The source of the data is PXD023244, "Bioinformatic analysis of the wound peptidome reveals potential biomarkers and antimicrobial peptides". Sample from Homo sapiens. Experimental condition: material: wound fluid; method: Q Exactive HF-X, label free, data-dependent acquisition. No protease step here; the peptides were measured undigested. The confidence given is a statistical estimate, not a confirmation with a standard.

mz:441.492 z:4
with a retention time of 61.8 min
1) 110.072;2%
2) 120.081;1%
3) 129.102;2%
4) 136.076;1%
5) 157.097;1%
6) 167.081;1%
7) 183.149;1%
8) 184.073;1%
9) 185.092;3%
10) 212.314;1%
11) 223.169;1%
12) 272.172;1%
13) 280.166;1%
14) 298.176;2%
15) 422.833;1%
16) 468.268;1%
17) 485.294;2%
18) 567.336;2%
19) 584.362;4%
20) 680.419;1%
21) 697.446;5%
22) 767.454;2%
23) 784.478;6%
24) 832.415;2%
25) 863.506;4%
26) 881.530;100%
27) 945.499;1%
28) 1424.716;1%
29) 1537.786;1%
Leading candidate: KPLNIDHLGEDKLRD - probable
Modified residues: none
Elemental formula: C76H127N23O25
Calculated mass: 1761.9373 Da
Matched intensity: 5%
Protein: Troponin T, fast skeletal muscle (TNNT3, P45378)
Measured neutral mass: 1761.939 Da
Fragment assignments:
m/z 110.072: immonium H
m/z 832.415: y7+
m/z 945.499: y8+
m/z 1424.716: y12+
m/z 1537.786: y13+